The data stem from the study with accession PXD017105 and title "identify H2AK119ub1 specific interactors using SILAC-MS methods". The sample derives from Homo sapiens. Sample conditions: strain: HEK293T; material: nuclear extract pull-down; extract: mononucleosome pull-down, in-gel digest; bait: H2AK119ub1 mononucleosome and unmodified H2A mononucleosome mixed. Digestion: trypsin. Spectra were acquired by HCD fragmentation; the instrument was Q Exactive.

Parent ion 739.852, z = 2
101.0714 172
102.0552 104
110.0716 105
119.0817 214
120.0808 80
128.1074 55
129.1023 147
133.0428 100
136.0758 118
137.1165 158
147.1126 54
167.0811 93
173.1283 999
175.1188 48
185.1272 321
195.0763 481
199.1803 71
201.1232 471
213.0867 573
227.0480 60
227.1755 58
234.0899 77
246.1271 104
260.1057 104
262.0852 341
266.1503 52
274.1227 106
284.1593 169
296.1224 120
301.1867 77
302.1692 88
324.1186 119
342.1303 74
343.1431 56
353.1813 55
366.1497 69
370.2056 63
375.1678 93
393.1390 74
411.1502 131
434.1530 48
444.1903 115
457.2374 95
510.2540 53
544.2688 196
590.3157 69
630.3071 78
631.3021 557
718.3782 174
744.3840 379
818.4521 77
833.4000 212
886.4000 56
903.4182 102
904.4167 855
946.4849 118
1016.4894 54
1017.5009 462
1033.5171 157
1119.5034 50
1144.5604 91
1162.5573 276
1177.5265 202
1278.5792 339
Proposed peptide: TVTC(cam)LC(cam)LSSSGQR(+10) (prob. 99%)
Mods: carbamidomethylation on C4, carbamidomethylation on C6 and a heavy SILAC label on R13
Chemical formula: C51[13C]6H101N15[15N]4O22S2
Monoisotopic mass: 1477.6893 Da
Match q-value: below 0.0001
Organism: Homo sapiens
Observed mass: 1477.689 Da
Order not fixed by the main ion series: T1-V2, G11-Q12
Fragment matches:
101.0714 172 Q immonium
102.0552 104 ?
110.0716 105 ?
119.0817 214 ?
120.0808 80 ?
128.1074 55 ?
129.1023 147 ?
133.0428 100 C(cam) immonium
136.0758 118 ?
137.1165 158 ?
147.1126 54 ?
167.0811 93 ?
173.1283 999 a_2
175.1188 48 ?
185.1272 321 y_1
195.0763 481 ?
199.1803 71 ?
201.1232 471 b_2
213.0867 573 ?
227.0480 60 ?
227.1755 58 ?
234.0899 77 int TC(cam)-CO
246.1271 104 int C(cam)L-CO
260.1057 104 ?
262.0852 341 int TC(cam)
266.1503 52 ?
274.1227 106 int C(cam)L
284.1593 169 b_3-H2O
296.1224 120 ?
301.1867 77 ?
302.1692 88 b_3
324.1186 119 ?
342.1303 74 ?
343.1431 56 ?
353.1813 55 y_3-NH3
366.1497 69 ?
370.2056 63 y_3
375.1678 93 int TC(cam)L
393.1390 74 ?
411.1502 131 ?
434.1530 48 int C(cam)LC(cam)
444.1903 115 b_4-H2O
457.2374 95 y_4
510.2540 53 ?
544.2688 196 y_5
590.3157 69 ?
630.3071 78 ?
631.3021 557 y_6
718.3782 174 ?
744.3840 379 y_7
818.4521 77 ?
833.4000 212 ?
886.4000 56 y_8-H2O
903.4182 102 ?
904.4167 855 y_8
946.4849 118 ?
1016.4894 54 ?
1017.5009 462 y_9
1033.5171 157 ?
1119.5034 50 ?
1144.5604 91 ?
1162.5573 276 ?
1177.5265 202 y_10
1278.5792 339 y_11